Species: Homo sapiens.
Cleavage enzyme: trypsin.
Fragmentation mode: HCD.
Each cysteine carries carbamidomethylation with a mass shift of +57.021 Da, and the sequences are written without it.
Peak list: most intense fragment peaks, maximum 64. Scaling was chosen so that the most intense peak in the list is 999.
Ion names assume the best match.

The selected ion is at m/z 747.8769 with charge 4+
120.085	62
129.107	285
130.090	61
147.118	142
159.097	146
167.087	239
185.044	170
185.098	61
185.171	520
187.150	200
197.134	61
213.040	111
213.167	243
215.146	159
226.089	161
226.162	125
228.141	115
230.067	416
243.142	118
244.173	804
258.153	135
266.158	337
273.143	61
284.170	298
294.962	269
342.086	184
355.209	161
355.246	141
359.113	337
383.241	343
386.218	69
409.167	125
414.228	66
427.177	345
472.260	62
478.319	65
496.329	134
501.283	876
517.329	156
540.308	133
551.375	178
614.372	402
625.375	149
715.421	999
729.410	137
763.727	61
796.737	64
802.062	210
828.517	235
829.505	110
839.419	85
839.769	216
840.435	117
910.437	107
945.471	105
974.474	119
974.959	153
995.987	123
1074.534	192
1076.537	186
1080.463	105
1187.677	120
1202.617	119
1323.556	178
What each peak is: -
Proposed peptide: VIPSVVIEPASNHEEEGENEITIGAEPK as its M+1 isotope
Match confidence: 0.35
Could also be: VIPSVVIEPASNHEEEGEN(deam)EITIGAEPK - 0.10; VIPSVVIEPASN(deam)HEEEGENEITIGAEPK - 0.10
Precursor neutral mass: 2987.478 Da (M+1 peak)